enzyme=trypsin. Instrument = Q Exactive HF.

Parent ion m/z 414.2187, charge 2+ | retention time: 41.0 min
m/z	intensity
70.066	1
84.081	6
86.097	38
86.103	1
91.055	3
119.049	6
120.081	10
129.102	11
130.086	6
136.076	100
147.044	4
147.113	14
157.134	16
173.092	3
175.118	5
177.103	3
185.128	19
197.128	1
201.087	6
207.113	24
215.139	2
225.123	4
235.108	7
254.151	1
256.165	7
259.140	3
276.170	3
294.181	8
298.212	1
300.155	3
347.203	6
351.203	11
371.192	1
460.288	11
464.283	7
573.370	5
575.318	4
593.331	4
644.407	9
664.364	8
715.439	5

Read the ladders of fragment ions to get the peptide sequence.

The 2+ precursor ion, m/z 414.2187, has neutral mass 826.423 Da.

y series, read from the C-terminus, starting from water plus a proton (19.018):
y1 147.113: +128.095 = K
y2 294.181: +147.068 = F
y3 351.203: +57.022 = G
y4 464.283: +113.080 = L/I
y5 593.331: +129.048 = E
y6 664.364: +71.033 = A
Gap between the last y ion and the whole peptide (MH+): 163.07 = Y

The matched peptide is YAELGFK, calculated mass 826.423 Da. The masses do not tell L from I, so that choice is not read from the ladders.

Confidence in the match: 99%
Peak labels:
- y1, 147.11
- y2, 294.18
- y3, 351.20
- y4, 464.28
- y5, 593.33
- y6, 664.36
- b2, 235.11
- y1-H2O, 129.10
- y1-NH3, 130.09
- y2-H2O, 276.17
- y5-H2O, 575.32
- a2, 207.11
- internal AE-CO, 173.09
- internal AE, 201.09
- internal ELG, 300.16
- internal AELG, 371.19
- imm K-NH3, 84.08
- imm L/I, 86.10
- imm F, 120.08
- imm Y, 136.08
Apparently also in the isolation window: LAALIATR (2+), giving y1 175.12, b2 185.13, b3 256.17, y3 347.20, y4 460.29, y5 573.37, y6 644.41